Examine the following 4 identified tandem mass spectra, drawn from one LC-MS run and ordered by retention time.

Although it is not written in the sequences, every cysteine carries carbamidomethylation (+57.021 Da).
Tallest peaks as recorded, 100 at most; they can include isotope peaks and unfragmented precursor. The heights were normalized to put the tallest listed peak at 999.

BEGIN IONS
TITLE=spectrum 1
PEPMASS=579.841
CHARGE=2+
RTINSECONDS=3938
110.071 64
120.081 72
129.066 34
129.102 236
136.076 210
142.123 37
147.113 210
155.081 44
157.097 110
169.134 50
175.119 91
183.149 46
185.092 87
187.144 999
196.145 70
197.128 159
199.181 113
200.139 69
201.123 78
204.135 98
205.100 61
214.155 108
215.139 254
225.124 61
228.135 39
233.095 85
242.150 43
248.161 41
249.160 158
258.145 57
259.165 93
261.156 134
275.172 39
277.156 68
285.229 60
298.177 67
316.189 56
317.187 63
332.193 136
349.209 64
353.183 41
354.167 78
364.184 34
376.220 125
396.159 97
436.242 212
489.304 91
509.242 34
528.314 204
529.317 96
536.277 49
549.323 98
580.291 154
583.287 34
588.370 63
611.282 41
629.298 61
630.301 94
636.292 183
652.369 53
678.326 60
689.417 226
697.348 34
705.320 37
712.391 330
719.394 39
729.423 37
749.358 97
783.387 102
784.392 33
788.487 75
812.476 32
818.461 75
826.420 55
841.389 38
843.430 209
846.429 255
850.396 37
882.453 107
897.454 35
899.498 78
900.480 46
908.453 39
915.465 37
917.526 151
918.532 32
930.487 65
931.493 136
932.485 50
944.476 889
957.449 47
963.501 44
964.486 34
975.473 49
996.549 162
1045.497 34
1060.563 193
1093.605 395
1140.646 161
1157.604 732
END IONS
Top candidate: QLEVTVLTQK
Match confidence: fairly confident, 90%
Annotation: 129.102 [y(1)-18], 147.113 [y(1)], 214.155 [a(2)], 225.124 [b(2)-17], 242.150 [b(2)], 258.145 [y(2)-17], 275.172 [y(2)], 353.183 [b(3)-18], 354.167 [b(3)-17], 376.220 [y(3)], 489.304 [y(4)], 588.370 [y(5)], 652.369 [b(6)-18], 689.417 [y(6)], 788.487 [y(7)], 917.526 [y(8)], 918.532 [y(8) iso1]
Likely also present: TITMYLSTTK, charge 2, m/z 579.81; its peaks: 215.139 [b(2)], 248.161 [y(2)], 316.189 [b(3)], 349.209 [y(3)], 436.242 [y(4)], 549.323 [y(5)], 712.391 [y(6)], 843.430 [y(7)], 944.476 [y(8)]

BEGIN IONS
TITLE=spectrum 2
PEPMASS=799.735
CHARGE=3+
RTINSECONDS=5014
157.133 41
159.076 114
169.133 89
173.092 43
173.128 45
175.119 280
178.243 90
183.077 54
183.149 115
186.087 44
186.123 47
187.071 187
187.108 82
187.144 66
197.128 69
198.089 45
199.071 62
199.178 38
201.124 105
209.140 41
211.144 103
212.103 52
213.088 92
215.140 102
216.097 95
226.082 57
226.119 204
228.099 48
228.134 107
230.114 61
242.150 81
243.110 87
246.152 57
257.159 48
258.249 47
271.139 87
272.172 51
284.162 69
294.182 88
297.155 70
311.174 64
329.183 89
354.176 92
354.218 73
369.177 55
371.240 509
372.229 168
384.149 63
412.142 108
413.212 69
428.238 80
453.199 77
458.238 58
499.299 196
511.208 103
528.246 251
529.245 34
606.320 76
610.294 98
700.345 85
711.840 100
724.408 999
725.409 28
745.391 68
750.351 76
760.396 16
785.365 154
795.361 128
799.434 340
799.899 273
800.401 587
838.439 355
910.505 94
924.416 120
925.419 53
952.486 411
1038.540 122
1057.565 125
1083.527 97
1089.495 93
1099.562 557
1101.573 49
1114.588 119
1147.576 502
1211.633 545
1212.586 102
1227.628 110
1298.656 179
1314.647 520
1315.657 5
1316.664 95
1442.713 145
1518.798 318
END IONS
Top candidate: DAAGNVVSAAVQSQFNNPQQPVR
Match confidence: confident, 99%
Annotation: 159.076 [a(2)], 169.133 [int PV-28], 175.119 [y(1)], 186.123 [y(3)(2+)], 187.071 [b(2)], 187.108 [int VS], 197.128 [int PV], 212.103 [int NP], 216.097 [int QS], 226.119 [int PQ], 228.134 [int VQ], 230.114 [a(3)], 242.150 [int AAV], 243.110 [int AGN], 257.159 [y(2)-17], 271.139 [int GNV], 329.183 [int VSAA], 354.176 [int PQQ], 354.218 [y(3)-17], 371.240 [y(3)], 412.142 [b(5)-17], 499.299 [y(4)], 511.208 [b(6)-17], 528.246 [b(6)], 529.245 [b(6) iso1], 610.294 [b(7)-17], 724.408 [y(6)], 725.409 [y(6) iso1], 785.365 [b(9)], 838.439 [y(7)], 952.486 [y(8)], 1083.527 [b(12)], 1099.562 [y(9)], 1227.628 [y(10)], 1298.656 [b(14)], 1314.647 [y(11)], 1315.657 [y(11) iso1], 1442.713 [y(12)]

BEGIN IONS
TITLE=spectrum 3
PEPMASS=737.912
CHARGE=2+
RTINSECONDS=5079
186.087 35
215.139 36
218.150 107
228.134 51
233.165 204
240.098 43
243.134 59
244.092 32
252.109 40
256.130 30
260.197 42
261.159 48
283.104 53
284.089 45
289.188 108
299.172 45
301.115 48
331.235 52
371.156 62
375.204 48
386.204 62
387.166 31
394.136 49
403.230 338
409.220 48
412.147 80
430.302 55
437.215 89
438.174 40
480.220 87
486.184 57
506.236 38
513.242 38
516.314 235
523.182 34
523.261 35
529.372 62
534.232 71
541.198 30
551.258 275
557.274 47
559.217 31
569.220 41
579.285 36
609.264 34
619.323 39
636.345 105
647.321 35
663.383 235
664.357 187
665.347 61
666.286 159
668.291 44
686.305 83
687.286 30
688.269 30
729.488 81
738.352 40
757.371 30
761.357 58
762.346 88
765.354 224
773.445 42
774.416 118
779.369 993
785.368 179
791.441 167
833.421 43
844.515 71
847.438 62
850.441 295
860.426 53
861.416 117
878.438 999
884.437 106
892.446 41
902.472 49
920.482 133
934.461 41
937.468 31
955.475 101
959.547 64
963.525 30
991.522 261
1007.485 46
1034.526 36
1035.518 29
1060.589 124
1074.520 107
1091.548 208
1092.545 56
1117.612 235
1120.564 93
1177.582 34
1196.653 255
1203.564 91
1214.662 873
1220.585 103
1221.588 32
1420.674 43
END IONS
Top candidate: FIPGTDDTVVVALK
Match confidence: confident, 99%
Annotation: 233.165 [a(2)], 260.197 [y(2)], 261.159 [b(2)], 331.235 [y(3)], 430.302 [y(4)], 529.372 [y(5)], 729.488 [y(7)], 844.515 [y(8)], 959.547 [y(9)], 1060.589 [y(10)], 1117.612 [y(11)], 1196.653 [y(12)-18], 1214.662 [y(12)]
Likely also present: LGEHNIDVLEGNEQFINAAK, charge 3, m/z 737.71; its peaks: 218.150 [y(2)], 289.188 [y(3)], 403.230 [y(4)], 437.215 [b(4)], 516.314 [y(5)], 551.258 [b(5)], 663.383 [y(6)], 779.369 [b(7)], 791.441 [y(7)], 878.438 [b(8)], 920.482 [y(8)], 991.522 [b(9)], 1034.526 [y(9)], 1091.548 [y(10)], 1120.564 [b(10)], 1177.582 [b(11)], 1220.585 [y(11)], 1420.674 [b(13)]

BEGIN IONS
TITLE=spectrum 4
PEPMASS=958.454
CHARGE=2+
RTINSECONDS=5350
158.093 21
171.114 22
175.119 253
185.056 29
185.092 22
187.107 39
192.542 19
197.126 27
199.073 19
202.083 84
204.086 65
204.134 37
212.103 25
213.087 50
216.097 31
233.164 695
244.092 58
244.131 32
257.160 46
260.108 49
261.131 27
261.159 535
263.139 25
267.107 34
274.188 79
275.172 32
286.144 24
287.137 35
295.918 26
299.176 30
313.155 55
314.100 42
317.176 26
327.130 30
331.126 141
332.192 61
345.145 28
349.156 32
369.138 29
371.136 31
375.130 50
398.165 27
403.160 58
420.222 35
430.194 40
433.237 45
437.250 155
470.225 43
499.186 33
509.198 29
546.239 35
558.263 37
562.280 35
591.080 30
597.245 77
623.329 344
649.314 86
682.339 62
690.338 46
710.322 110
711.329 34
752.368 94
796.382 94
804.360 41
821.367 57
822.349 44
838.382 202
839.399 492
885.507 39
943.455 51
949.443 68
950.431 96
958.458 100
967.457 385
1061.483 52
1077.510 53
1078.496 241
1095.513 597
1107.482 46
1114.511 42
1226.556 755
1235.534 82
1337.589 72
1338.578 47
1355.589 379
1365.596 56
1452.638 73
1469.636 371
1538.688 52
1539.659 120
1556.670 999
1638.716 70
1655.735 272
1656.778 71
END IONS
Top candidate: FLVSNEMQQSEWYVR
Match confidence: confident, 99%
Source protein: Uncharacterized protein (g.24719, A0A1B6F3W6)
Annotation: 158.093 [y(1)-17], 175.119 [y(1)], 187.107 [int VS], 202.083 [int SN], 216.097 [int QS], 233.164 [a(2)], 244.092 [int NE], 257.160 [y(2)-17], 261.159 [b(2)], 263.139 [int YV], 274.188 [y(2)], 375.130 [int NEM], 403.160 [int SEW], 420.222 [y(3)-17], 430.194 [int VSNE], 437.250 [y(3)], 623.329 [y(4)], 690.338 [b(6)], 752.368 [y(5)], 804.360 [b(7)-17], 821.367 [b(7)], 839.399 [y(6)], 949.443 [b(8)], 950.431 [y(7)-17], 967.457 [y(7)], 1077.510 [b(9)], 1078.496 [y(8)-17], 1095.513 [y(8)], 1226.556 [y(9)], 1337.589 [y(10)-18], 1355.589 [y(10)], 1452.638 [y(11)-17], 1469.636 [y(11)], 1538.688 [y(12)-18], 1539.659 [y(12)-17], 1556.670 [y(12)], 1638.716 [y(13)-17], 1655.735 [y(13)]

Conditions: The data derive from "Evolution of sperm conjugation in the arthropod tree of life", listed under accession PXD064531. Recorded for this sample: organism: Cuerna striata; material: spermatostyles (pooled from several males); extract: SDS-PAGE gel slice, in-gel tryptic digest; fraction: gel slice 2. Proteolytic enzyme: trypsin. Data were collected on Orbitrap Fusion Lumos.